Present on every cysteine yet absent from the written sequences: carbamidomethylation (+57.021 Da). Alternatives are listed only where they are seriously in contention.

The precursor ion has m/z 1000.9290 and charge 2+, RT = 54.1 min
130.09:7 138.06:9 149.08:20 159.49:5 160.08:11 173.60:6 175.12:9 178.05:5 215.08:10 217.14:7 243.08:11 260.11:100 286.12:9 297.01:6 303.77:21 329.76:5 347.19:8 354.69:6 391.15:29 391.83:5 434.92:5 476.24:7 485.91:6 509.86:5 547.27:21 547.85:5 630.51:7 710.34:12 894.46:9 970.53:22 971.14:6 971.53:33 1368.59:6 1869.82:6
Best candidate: MQMLEDEDDLAYAEAEK
ID confidence: 99%
Lower-ranked matches: -
Mods: none
Theoretical neutral mass: 1999.8391 Da
Mass error: +2.2 ppm
Cleavages seen: 9 of 16
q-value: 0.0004
From protein: Cytoplasmic dynein 1 heavy chain 1 (DYNC1H1, A0A9L0TRH1)
Organism: Equus caballus
Neutral mass: 1999.843 Da
Order not fixed by the main ion series: L4-E5, D6-D9, L10-A11, A15-K17
Fragment assignments:
- y1-NH3, 130.09
- b2-NH3, 243.08
- b2, 260.11
- y3, 347.19
- b3, 391.15
- y4, 476.24
- y5, 547.27
- y6, 710.34
- y8, 894.46
- y12, 1368.59
- y16, 1869.82

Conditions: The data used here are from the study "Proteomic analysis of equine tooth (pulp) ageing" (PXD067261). The origin of the sample is Equus caballus. Label-free proteomics of horse cheek tooth dental pulp to characterise protein changes with ageing and dental disease. Teeth came from mature adult, old healthy and diseased (apical infection) horses, with old healthy teeth as age-matched controls for disease. Conditions of this sample: material: dental pulp of cheek tooth; extract: guanidine hydrochloride extract. The sample was digested using trypsin. MS used: Q Exactive HF.